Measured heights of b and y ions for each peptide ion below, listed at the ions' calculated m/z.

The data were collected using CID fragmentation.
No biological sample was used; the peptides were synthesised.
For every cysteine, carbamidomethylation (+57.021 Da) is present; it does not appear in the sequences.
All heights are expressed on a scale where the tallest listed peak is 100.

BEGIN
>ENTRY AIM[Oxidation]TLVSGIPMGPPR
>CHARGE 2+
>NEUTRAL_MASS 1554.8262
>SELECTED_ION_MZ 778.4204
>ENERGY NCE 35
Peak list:
272.172 : 1 "y2"
332.164 : 2 "b3"
369.224 : 4 "y3"
384.215 : 1 "y7^2+"
412.726 : 1 "y8^2+"
426.246 : 8 "y4"
433.212 : 1 "b4"
505.776 : 1 "y10^2+"
546.296 : 6 "b5"
557.286 : 1 "y5"
562.318 : 1 "y11^2+"
645.364 : 9 "b6"
654.339 : 100 "y6"
686.360 : 4 "y13^2+"
732.396 : 11 "b7"
767.423 : 6 "y7"
789.417 : 3 "b8"
824.445 : 18 "y8"
902.502 : 67 "b9"
911.477 : 20 "y9"
999.554 : 1 "b10"
1010.545 : 23 "y10"
1123.629 : 1 "y11"
1130.595 : 5 "b11"
1187.616 : 5 "b12"
1224.677 : 1 "y12"
1284.669 : 1 "b13"
1371.712 : 1 "y13"
1381.722 : 1 "b14"
END

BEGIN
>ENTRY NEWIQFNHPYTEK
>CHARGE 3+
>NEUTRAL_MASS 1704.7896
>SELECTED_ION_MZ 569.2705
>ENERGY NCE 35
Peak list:
189.105 : 1 "y3^2+"
244.093 : 8 "b2"
276.155 : 1 "y2"
319.163 : 1 "y5^2+"
377.203 : 1 "y3"
387.693 : 1 "y6^2+"
430.172 : 9 "b3"
444.714 : 3 "y7^2+"
518.248 : 8 "y8^2+"
535.246 : 2 "b8^2+"
540.266 : 1 "y4"
543.256 : 3 "b4"
582.278 : 11 "y9^2+"
637.319 : 2 "y5"
638.820 : 37 "y10^2+"
665.304 : 1 "b10^2+"
671.315 : 1 "b5"
715.828 : 1 "b11^2+"
731.859 : 100 "y11^2+"
774.378 : 1 "y6"
780.349 : 1 "b12^2+"
796.381 : 3 "y12^2+"
818.383 : 1 "b6"
888.421 : 1 "y7"
932.426 : 1 "b7"
1035.489 : 1 "y8"
1069.485 : 1 "b8"
1163.548 : 1 "y9"
1166.538 : 1 "b9"
1276.632 : 1 "y10"
END

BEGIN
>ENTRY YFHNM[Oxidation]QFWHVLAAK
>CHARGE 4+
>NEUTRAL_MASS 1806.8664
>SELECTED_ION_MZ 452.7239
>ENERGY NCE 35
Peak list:
145.097 : 1 "y3^2+"
147.113 : 3 "y1"
213.471 : 1 "y6^3+"
218.150 : 3 "y2"
251.173 : 2 "y5^2+"
281.624 : 2 "b4^2+"
289.187 : 4 "y3"
311.139 : 2 "b2"
319.703 : 4 "y6^2+"
324.520 : 2 "y8^3+"
355.142 : 7 "b5^2+"
367.206 : 2 "y9^3+"
402.271 : 22 "y4"
412.742 : 26 "y7^2+"
416.218 : 6 "y10^3+"
419.171 : 5 "b6^2+"
436.519 : 3 "b9^3+"
448.198 : 1 "b3"
469.541 : 2 "b10^3+"
486.277 : 18 "y8^2+"
492.705 : 3 "b7^2+"
499.919 : 34 "y12^3+"
501.340 : 11 "y5"
507.236 : 2 "b11^3+"
548.942 : 100 "y13^3+"
550.306 : 10 "y9^2+"
562.241 : 3 "b4"
585.745 : 2 "b8^2+"
623.824 : 2 "y10^2+"
638.398 : 5 "y6"
654.274 : 19 "b9^2+"
680.845 : 5 "y11^2+"
703.809 : 2 "b10^2+"
709.276 : 2 "b5"
760.351 : 4 "b11^2+"
795.869 : 10 "b12^2+"
824.478 : 1 "y7"
837.335 : 1 "b6"
971.546 : 1 "y8"
1099.605 : 1 "y9"
1170.483 : 1 "b8"
END